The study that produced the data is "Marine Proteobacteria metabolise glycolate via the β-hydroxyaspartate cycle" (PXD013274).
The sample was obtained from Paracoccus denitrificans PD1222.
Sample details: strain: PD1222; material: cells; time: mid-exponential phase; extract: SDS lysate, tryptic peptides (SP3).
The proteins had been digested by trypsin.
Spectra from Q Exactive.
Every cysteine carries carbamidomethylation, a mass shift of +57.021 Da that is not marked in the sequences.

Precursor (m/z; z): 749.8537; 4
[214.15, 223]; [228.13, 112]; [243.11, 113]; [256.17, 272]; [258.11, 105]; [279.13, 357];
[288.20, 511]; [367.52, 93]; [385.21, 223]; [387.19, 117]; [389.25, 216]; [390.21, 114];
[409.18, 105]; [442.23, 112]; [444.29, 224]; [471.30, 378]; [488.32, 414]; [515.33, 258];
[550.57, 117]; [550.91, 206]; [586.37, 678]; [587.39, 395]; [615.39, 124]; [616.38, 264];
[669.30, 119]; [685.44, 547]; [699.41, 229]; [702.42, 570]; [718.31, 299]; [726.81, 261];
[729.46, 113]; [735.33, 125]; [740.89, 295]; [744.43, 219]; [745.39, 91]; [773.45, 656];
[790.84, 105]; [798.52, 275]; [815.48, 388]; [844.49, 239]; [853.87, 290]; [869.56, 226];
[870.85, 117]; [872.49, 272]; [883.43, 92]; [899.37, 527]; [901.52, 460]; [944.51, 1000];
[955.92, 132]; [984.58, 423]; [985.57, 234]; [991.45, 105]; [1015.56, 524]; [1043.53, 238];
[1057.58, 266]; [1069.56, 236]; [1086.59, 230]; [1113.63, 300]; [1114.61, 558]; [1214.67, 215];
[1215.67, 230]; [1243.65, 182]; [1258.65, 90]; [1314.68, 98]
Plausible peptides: {"DGVHVDFIHADMDQCGLANGAADVVTLR": 0.99}
Modified residues: only the fixed ones
Molecular formula: C126H198N38O43S2
Theoretical neutral mass: 2995.3916 Da
Mass error: -2.0 ppm
Bonds covered: 17 of 27
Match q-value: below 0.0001
Taxon: Paracoccus denitrificans
Observed mass: 2995.386 Da
Matched peaks: {"int ANG": 243.11, "int AAD": 258.11, "y(2)": 288.20, "y(3)": 389.25, "b(4)": 409.18, "y(4)-NH3": 471.30, "y(4)": 488.32, "y(5)": 587.39, "b(12)^2": 669.30, "y(6)": 702.42, "b(20)^3": 718.31, "b(13)^2": 726.81, "y(7)": 773.45, "b(14)^2": 790.84, "y(8)": 844.49, "b(15)^2": 870.85, "b(8)": 883.43, "b(16)^2": 899.37, "y(9)": 901.52, "b(17)^2": 955.92, "b(18)^2": 991.45, "y(10)": 1015.56, "y(11)-NH3": 1069.56, "y(11)": 1086.59}
Probable co-eluting peptide: LAAEGIEAEVIDLR, charge 2, m/z 749.91; its peaks: b(3) 256.17, b(4) 385.21, b(5) 442.23, y(5) 615.39, y(6) 744.43, y(8) 944.51, y(10) 1114.61, y(11) 1243.65